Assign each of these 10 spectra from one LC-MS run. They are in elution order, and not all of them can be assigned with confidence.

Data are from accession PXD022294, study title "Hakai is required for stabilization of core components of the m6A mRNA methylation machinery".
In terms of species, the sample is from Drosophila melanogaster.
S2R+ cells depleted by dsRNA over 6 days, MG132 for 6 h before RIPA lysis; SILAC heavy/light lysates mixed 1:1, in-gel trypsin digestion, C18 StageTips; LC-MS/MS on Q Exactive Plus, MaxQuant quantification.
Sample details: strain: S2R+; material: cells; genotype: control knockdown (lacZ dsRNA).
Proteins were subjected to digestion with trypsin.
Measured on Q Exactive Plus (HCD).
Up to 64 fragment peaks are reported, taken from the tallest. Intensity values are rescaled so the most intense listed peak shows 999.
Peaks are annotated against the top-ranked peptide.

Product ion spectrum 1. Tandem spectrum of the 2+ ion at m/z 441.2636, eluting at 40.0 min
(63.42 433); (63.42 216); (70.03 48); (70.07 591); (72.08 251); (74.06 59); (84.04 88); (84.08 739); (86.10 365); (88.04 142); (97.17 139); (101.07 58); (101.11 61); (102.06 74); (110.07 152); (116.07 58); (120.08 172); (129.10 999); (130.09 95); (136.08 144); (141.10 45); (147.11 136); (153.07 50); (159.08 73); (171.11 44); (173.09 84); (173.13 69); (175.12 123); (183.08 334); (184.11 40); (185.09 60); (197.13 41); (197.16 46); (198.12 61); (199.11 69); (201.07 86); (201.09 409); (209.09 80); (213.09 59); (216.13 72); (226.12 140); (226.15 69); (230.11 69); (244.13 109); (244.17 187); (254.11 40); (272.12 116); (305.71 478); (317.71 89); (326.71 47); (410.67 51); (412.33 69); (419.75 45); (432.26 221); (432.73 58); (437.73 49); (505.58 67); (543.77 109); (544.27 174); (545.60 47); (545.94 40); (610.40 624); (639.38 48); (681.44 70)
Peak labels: y1-H2O 129.10; immonium K-NH3 84.08; y5 610.40; immonium P 70.07; y5++ 305.71; b2 201.09; immonium L/I 86.10; b2-H2O 183.08; precursor-H2O++ 432.26; y2 244.17; internal-GAP 226.12; y1 147.11; b3 272.12; a3 244.13; y1-NH3 130.09; a2 173.09; y6 681.44; y2-H2O 226.15; immonium K 101.11; immonium T 74.06; a1 116.07; b3-H2O 254.11
Rank 1: (ac)-TGAPLRPK
P(correct): 0.80

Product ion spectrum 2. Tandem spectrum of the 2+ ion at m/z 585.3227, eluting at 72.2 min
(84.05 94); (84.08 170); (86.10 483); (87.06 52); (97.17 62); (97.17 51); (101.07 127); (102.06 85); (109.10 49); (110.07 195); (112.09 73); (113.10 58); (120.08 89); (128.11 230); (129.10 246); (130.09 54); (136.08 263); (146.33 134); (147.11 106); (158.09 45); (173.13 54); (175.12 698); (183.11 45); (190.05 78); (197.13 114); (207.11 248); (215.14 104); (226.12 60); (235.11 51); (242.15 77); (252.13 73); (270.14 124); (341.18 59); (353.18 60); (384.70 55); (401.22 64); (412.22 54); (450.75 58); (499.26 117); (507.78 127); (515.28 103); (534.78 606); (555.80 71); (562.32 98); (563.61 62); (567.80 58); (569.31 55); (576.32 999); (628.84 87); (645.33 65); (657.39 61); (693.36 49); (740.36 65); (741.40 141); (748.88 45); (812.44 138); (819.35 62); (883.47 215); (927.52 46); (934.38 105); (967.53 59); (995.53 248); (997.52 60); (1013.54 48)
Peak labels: precursor-H2O++ 576.32; y1 175.12; immonium L/I 86.10; b9 995.53; a1 128.11; y8-NH3 883.47; y6-NH3 741.40; y7-NH3 812.44; y9++ 507.78; b2 270.14; y9-NH3++ 499.26; immonium E-H2O 84.05; immonium E 102.06; a2 242.15; immonium R-NH3 112.09; b2-H2O 252.13; y9-NH3 997.52; b3 341.18; a9 967.53; y8++ 450.75; b4 412.22; immonium N 87.06; y1-NH3 158.09
Rank 1: (ac)-LNAAANRLER
P(correct): 0.85

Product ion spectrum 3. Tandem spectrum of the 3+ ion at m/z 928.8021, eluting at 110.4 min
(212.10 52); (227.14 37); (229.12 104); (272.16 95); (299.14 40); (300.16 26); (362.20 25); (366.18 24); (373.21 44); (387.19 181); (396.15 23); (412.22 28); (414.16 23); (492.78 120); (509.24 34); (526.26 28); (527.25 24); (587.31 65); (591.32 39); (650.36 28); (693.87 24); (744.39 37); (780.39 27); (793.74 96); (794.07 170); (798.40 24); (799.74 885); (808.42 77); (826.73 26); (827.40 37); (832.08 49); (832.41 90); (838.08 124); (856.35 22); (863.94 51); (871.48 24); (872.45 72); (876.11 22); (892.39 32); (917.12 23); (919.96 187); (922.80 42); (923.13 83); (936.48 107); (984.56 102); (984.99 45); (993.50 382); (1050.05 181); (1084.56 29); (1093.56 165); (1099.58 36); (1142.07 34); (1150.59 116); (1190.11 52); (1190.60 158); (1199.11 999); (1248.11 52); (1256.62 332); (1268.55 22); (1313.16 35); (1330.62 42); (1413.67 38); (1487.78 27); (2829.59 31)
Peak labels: y21++ 1199.11; y17++ 993.50; y22++ 1256.62; y18++ 1050.05; b4 387.19; y19++ 1093.56; y21-NH3++ 1190.60; y22+++ 838.08; y8++ 492.78; y20++ 1150.59; y16++ 936.48; internal-ID 229.12; y8 984.56; b3 272.16; precursor-NH3+++ isotope 923.13; y14++ 808.42; y15++ 872.45; y5 587.31; internal-PN 212.10; y21-H2O++ 1190.11; y22-NH3++ 1248.11; y15-NH3++ 863.94; y17-NH3++ 984.99; precursor-NH3+++ 922.80; internal-PNS 299.14; y13++ 744.39; y9 1099.58; y23++ 1313.16; y20-NH3++ 1142.07; y19-H2O++ 1084.56; internal-PNSL 412.22; y11++ 650.36; internal-PNSLN 526.26; y13 1487.78; b8-H2O 780.39; internal-AID 300.16; y3 362.20; y12++ 693.87; b8 798.40; y7 871.48; internal-DPNS 414.16
Rank 1: SAIDPNSLNQQQTSSIDLRQPQSQK isolated at M+1
P(correct): 0.99

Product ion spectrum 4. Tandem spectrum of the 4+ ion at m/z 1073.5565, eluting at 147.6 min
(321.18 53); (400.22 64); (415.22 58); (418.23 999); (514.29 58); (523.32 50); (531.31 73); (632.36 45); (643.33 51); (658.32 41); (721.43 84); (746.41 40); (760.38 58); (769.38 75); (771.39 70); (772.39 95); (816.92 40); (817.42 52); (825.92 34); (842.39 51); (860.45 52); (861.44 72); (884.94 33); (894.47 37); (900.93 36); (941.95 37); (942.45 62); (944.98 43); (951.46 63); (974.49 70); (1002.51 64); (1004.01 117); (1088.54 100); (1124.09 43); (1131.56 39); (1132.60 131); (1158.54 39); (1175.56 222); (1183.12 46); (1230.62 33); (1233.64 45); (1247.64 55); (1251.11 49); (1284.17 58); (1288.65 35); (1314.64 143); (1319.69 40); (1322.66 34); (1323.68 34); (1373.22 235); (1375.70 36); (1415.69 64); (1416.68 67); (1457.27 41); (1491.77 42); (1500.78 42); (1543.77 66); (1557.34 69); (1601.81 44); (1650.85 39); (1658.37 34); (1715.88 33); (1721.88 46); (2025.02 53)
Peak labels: y4 418.23; b25++ 1373.22; y11 1175.56; y22++ 1132.60; b18-H2O++ 1004.01; y10 1088.54; y15++ 772.39; b13++ 769.38; y5 531.31; b15++ 861.44; b7 771.39; y9 974.49; b29++ 1557.34; y15 1543.77; y4-H2O 400.22; y25++ 1284.17; b4 415.22; b13-H2O++ 760.38; b5 514.29; y3 321.18; b18 2025.02; b14-H2O++ isotope 817.42; y8 860.45; b6 643.33; internal-PKPTV 523.32; b15 1721.88; y23++ 1183.12; y24++ 1233.64; y6 632.36; y22-NH3++ 1124.09; b28-H2O++ 1491.77; b28++ 1500.78; b27++ 1457.27; b14-H2O++ 816.92; y26++ 1319.69; y7 746.41; y11-NH3 1158.54; b14 1650.85; y13 1375.70; y12 1288.65; b24++ 1323.68; b11 1322.66; b14++ 825.92
Rank 1: SVVEVEQPYKYNTLATTTPTPKPTVPASISNNNNTLPSSK isolated at M+3
P(correct): 0.99

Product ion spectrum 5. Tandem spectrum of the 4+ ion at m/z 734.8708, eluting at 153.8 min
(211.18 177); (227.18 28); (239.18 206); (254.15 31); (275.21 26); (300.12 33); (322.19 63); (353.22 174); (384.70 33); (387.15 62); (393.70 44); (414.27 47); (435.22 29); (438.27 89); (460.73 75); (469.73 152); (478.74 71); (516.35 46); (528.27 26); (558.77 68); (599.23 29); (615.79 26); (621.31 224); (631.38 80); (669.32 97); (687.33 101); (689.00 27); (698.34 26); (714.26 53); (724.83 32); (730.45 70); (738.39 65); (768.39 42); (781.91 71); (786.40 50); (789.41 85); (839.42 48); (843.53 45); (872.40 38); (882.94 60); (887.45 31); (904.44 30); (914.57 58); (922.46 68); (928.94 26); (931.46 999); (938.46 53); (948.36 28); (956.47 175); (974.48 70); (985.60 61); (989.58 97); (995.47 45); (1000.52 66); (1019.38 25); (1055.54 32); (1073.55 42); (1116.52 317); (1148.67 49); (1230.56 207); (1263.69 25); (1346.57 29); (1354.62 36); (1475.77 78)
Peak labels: y17++ 931.46; y17+++ 621.31; b10-H2O 956.47; b7 687.33; b7-H2O 669.32; y5 631.38; y13 1475.77; y14++ 781.91; b10-H2O++ 478.74; y6 730.45; b10 974.48; y17-H2O++ 922.46; y13++ 738.39; internal-PSDS 387.15; y9 985.60; y16++ 882.94; y8 914.57; b8 786.40; y10 1148.67; y15++ 839.42; y4 516.35; y7 843.53; b8++ 393.70; b11 1073.55; b8-H2O 768.39; b8-H2O++ 384.70; internal-PSD 300.12; b11-H2O 1055.54; b9 887.45; b9-H2O++ 435.22; internal-PSDSPD 599.23; y2 275.21; b11-H2O++ 528.27; y11 1263.69
Rank 1: EDKGTGVVTSVPSDSPDDYAALVDLQKK isolated at M+2
P(correct): 0.99

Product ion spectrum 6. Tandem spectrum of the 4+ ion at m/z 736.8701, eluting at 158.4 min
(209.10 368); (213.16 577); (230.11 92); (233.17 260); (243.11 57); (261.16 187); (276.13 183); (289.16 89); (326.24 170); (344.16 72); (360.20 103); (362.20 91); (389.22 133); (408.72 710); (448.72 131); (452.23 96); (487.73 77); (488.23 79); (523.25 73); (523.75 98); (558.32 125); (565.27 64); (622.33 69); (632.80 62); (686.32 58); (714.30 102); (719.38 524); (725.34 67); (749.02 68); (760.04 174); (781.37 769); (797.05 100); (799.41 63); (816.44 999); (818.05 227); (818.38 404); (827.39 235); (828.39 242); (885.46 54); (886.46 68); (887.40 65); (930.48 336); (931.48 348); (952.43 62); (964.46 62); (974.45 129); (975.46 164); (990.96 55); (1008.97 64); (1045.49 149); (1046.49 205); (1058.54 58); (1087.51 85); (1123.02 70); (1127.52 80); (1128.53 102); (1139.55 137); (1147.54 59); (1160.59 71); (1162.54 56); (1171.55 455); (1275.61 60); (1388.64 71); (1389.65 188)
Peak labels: y21+++ 781.37; b2 213.16; y21++ 1171.55; b3 326.24; y21-CH4SO++ 1139.55; internal-LFQ 389.22; y5 558.32; y9 isotope 1128.53; internal-AGT 230.11; y3 362.20; y19++ 1087.51; y9 1127.52; y20++ 1123.02; y20+++ 749.02; y19+++ 725.34; y10++ 632.80; y8 964.46; y21-H2O++ 1162.54
Rank 1: LVLFQPAGTLEHADSVHYQM(ox)MPVSQK isolated at M+2
P(correct): 0.50
Other contenders: LVLFQPAGTLEHADSVHYQMM(ox)PVSQK isolated at M+2 (confidence 0.40)
Same sequence; the site is what is uncertain.

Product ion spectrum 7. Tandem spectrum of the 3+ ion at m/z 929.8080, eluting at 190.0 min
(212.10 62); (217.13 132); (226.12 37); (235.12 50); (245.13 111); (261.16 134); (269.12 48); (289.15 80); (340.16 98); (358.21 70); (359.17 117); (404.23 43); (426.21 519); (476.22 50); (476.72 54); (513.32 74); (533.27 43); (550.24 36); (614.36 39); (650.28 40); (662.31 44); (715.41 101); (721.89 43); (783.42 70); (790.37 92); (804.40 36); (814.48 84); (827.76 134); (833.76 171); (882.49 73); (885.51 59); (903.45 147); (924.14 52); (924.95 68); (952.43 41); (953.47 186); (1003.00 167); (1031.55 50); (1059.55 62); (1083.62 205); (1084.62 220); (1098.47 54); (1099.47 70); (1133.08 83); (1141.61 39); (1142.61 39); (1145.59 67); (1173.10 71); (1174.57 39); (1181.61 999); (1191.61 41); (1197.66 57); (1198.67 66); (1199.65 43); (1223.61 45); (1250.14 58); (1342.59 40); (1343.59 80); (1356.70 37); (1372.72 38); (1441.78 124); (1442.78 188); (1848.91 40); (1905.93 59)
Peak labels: y21++ 1181.61; b3 426.21; y17++ 953.47; y22+++ 833.76; y18++ 1003.00; y8 903.45; a2 261.16; internal-PF-CO 217.13; internal-PF 245.13; y7 790.37; y20++ 1133.08; b2 289.15; b7 882.49; y21-NH3++ 1173.10; internal-PFI 358.21; b6 783.42; y16++ 924.95; y10 1145.59; y19++ 1059.55; y17 1905.93; y22++ 1250.14; precursor-NH3+++ 924.14; internal-HP 235.12; y9 1031.55; y6 662.31; y4 404.23; y5 533.27; y16 1848.91; y12 1372.72
Rank 1: (+26)-VYHPFIVGPYSENLNKLQEETGAR
P(correct): 0.85

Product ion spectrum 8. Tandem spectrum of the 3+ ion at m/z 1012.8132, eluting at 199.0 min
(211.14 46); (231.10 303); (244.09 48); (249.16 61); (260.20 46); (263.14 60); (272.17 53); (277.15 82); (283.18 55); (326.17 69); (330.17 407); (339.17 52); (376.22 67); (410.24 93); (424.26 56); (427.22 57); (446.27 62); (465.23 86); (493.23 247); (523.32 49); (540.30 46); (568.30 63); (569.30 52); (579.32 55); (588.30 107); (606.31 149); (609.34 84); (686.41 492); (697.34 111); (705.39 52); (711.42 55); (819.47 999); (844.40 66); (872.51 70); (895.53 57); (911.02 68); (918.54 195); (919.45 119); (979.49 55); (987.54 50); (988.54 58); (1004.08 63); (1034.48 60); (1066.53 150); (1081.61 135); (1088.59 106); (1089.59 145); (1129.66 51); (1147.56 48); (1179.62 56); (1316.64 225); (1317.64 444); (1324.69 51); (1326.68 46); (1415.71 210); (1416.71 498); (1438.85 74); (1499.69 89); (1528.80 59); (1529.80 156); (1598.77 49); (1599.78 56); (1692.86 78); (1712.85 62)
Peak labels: y7 819.47; internal-DTYL 493.23; y8 918.54; y9 1081.61; y7++ 410.24; y5 609.34; y4 446.27; b9 1034.48; b3-H2O 339.17; y6-NH3 705.39; y11 1324.69; b2 244.09; b10 1147.56
Rank 1: ENLANDTYLLSQM(ox)DSDQYVPIYTVAR isolated at M+1
P(correct): 0.85

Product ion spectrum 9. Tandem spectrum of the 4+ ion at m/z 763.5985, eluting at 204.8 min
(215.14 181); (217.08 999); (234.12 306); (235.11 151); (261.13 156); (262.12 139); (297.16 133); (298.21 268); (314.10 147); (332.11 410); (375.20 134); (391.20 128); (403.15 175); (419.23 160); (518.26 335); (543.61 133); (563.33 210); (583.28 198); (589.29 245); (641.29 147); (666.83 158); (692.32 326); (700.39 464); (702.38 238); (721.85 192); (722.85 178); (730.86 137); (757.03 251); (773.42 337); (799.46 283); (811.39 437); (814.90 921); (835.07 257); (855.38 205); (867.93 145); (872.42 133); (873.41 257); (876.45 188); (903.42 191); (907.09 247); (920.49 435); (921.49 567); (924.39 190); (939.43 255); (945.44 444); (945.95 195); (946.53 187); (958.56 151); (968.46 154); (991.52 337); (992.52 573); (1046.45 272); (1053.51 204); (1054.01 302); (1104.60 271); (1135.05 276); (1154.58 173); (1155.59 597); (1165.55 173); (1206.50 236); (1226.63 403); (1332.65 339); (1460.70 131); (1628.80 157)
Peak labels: b2 217.08; y13++ 814.90; y5 700.39; y23+++ 945.44; y19+++ 811.39; b3 332.11; y10 1332.65; y17++ isotope 1054.01; y6 799.46; y18++ 1135.05; y9 1104.60; y20+++ 835.07; y21+++ 873.41; y18+++ 757.03; y22+++ 907.09; y4 563.33; y17++ 1053.51; y15++ 945.95; y11-H2O++ 721.85; y7 946.53; internal-DTDA 403.15; y10++ 666.83; y13 1628.80; internal-AY 235.11; b3-H2O 314.10; y11++ 730.86; y13+++ 543.61; internal-PAQ 297.16; y14++ 872.42; y11 1460.70; internal-KFD 391.20
Rank 1: SEDTDAYYSKFDPAQC(nem)GTFVHQIFR isolated at M+1
P(correct): 0.99

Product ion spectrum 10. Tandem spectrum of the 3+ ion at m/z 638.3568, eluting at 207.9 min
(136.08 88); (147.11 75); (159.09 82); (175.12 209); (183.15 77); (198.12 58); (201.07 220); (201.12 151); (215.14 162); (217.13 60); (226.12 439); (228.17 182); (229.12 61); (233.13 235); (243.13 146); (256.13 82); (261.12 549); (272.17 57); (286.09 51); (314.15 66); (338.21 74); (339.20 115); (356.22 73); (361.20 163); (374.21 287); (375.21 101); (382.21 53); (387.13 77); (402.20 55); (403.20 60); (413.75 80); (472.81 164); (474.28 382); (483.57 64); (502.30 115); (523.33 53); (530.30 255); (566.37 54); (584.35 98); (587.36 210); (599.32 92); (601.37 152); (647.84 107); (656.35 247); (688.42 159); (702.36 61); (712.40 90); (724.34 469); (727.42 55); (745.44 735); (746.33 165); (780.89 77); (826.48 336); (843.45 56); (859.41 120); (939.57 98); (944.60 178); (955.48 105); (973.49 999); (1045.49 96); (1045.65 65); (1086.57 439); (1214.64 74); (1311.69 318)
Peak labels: y7 973.49; y6 745.44; internal-PY 261.12; y8 1086.57; internal-PQ 226.12; y3 474.28; b7 826.48; y10 1311.69; internal-PYL 374.21; y10++ 656.35; internal-PY-CO 233.13; y4 587.36; y1 175.12; b2 228.17; y2 361.20; internal-TI 215.14; y5 688.42; b5 601.37; internal-LPQ 339.20; internal-KPYL 502.30; y10-NH3++ 647.84; y7-H2O 955.48; b5-NH3 584.35; b8 939.57; internal-PYLPQ 599.32; internal-PYLPQI 712.40; immonium Y 136.08; immonium W 159.09; b7++ 413.75; internal-C(nem)GT 387.13; y9 1214.64; internal-PQ-CO 198.12; y6-H2O 727.42; internal-C(nem)G 286.09
Rank 1: VKPYLPQIC(nem)GTILWR isolated at M+1
P(correct): 0.99